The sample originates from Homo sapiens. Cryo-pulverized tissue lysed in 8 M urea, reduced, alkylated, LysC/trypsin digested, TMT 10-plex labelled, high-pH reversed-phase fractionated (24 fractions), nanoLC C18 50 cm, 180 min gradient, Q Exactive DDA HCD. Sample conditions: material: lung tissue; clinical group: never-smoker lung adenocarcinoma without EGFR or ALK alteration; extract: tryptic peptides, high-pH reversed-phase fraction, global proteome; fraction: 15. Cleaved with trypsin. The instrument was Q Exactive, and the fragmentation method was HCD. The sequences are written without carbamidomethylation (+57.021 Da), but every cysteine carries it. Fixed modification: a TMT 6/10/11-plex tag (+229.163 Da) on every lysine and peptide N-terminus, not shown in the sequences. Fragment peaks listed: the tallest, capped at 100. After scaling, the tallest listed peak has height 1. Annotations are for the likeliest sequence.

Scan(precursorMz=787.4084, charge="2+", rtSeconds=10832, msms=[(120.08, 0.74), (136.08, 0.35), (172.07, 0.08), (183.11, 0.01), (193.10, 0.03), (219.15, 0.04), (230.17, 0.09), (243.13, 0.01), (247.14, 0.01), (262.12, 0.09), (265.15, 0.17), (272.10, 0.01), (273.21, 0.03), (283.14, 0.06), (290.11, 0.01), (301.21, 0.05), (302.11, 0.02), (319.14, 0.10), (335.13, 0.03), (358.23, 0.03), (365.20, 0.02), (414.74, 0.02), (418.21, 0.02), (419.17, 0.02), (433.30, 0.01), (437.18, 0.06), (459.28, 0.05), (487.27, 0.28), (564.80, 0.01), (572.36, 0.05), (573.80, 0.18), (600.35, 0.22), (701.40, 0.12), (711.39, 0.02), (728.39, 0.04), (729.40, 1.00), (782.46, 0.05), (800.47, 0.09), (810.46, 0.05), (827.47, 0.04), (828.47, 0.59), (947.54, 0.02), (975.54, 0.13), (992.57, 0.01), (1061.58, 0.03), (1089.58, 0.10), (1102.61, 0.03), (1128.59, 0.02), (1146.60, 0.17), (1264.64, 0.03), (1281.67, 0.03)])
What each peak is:
m/z 265.15: y2
m/z 301.21: b1
m/z 358.23: b2
m/z 487.27: b3
m/z 600.35: b4
m/z 729.40: b5
m/z 828.47: b6
m/z 975.54: b7
m/z 1089.58: b8
m/z 1146.60: b9
m/z 247.14: y2-H2O
m/z 711.39: b5-H2O
m/z 810.46: b6-H2O
m/z 1128.59: b9-H2O
m/z 273.21: a1
m/z 459.28: a3
m/z 572.36: a4
m/z 701.40: a5
m/z 800.47: a6
m/z 947.54: a7
m/z 1061.58: a8
m/z 172.07: int. NG
m/z 243.13: int. EL
m/z 262.12: int. FN
m/z 319.14: int. FNG
m/z 335.13: int. NGY
m/z 418.21: int. VFNG
m/z 120.08: imm. F
m/z 136.08: imm. Y
m/z 230.17: intact tag
Possible sequences:
* AGELEVFNGYFV (very strong, 99%)
PTMs: only the fixed ones | Calculated mass: 1572.8027 Da | Matched intensity: 86% | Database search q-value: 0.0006 | Source protein: Inter-alpha-trypsin inhibitor heavy chain H2 (ITIH2, P19823) | Position in protein: 285-296 | Protein's organism: Homo sapiens | Specificity: one end was not made by the enzyme | Order not fixed by the main ion series: F11-V12